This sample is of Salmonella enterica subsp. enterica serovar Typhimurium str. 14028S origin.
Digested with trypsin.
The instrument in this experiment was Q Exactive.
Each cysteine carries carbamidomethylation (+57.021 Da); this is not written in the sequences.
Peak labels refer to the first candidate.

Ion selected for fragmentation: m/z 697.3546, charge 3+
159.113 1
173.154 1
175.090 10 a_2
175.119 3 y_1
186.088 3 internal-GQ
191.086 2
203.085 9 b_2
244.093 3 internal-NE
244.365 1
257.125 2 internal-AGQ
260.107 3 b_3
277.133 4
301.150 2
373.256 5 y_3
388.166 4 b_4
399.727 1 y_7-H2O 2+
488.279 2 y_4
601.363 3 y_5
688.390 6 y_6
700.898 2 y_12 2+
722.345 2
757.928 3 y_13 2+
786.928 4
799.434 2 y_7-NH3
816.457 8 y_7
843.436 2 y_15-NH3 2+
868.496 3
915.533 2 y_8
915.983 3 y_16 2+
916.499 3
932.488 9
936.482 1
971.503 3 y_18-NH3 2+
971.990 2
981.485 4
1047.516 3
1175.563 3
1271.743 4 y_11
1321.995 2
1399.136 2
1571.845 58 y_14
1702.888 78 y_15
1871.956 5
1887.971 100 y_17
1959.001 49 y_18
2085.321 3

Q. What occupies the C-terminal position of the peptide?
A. R = arginine.

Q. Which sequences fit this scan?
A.
* MAGQMGNERVTVQSLDVVR (0.99)

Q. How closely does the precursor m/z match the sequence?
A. The calculated value is m/z 697.3542, and the resulting error is +0.5 ppm.